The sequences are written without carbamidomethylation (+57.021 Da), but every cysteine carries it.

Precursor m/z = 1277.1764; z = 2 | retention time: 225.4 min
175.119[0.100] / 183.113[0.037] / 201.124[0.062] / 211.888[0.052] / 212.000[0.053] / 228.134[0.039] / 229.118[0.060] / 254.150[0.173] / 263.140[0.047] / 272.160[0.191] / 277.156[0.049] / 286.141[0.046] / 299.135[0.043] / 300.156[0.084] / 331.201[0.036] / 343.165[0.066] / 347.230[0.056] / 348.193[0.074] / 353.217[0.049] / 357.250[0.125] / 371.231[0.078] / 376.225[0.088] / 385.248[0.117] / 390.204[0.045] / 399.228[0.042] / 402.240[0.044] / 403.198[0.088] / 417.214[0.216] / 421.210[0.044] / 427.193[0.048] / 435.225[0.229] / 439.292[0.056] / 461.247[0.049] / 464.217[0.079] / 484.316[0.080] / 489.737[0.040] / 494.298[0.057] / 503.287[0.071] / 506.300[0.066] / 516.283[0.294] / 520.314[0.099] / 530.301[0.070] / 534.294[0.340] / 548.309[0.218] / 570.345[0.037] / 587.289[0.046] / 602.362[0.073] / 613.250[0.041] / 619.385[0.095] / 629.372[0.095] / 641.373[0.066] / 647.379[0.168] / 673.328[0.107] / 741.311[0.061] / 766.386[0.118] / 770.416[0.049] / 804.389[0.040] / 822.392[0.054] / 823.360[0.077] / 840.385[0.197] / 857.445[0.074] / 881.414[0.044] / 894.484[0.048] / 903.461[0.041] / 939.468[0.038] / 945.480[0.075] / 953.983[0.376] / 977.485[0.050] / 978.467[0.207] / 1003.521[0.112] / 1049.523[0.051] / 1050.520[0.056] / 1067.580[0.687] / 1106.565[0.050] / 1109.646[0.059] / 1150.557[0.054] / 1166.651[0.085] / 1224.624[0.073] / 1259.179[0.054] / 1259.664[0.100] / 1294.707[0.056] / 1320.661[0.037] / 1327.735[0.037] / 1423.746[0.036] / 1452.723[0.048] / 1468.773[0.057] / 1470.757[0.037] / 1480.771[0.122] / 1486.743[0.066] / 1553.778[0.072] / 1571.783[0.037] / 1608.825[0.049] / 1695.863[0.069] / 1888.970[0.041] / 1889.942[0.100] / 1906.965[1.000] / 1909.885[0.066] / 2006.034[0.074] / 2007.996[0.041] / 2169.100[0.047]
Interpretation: LSAIYVPNSQGEQVPLSEFFTVK - fairly high, 90%
Modifications: none
Elemental formula: C118H181N27O36
Monoisotopic mass: 2552.3163 Da
Precursor error: +8.6 ppm
Bonds covered: 17 of 22
Neutral mass: 2552.338 Da
Ion assignments: 347.230 (y3), 494.298 (y4), 641.373 (y5), 770.416 (y6), 857.445 (y7), 1067.580 (y9), 1166.651 (y10), 1294.707 (y11), 1423.746 (y12), 1480.771 (y13), 1608.825 (y14), 1695.863 (y15), 1906.965 (y17), 953.983 (y17++), 2006.034 (y18), 1003.521 (y18++), 2169.100 (y19), 201.124 (b2), 272.160 (b3), 385.248 (b4), 548.309 (b5), 647.379 (b6), 1486.743 (b14), 1888.970 (y17-H2O), 1889.942 (y17-NH3), 945.480 (y17-NH3++), 183.113 (b2-H2O), 254.150 (b3-H2O), 530.301 (b5-H2O), 629.372 (b6-H2O), 357.250 (a4), 520.314 (a5), 619.385 (a6), 228.134 (internal QV), 263.140 (internal YV), 277.156 (internal IY), 299.135 (internal PNS), 348.193 (internal AIY), 376.225 (internal IYV), 427.193 (internal PNSQ), 435.225 (internal SAIY)

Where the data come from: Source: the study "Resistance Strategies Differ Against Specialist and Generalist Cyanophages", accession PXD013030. Recorded for this sample: organism: Synechococcus; treatment: cyanophage infection. Peptides were generated by digestion with trypsin. Acquisition: HCD on Q Exactive.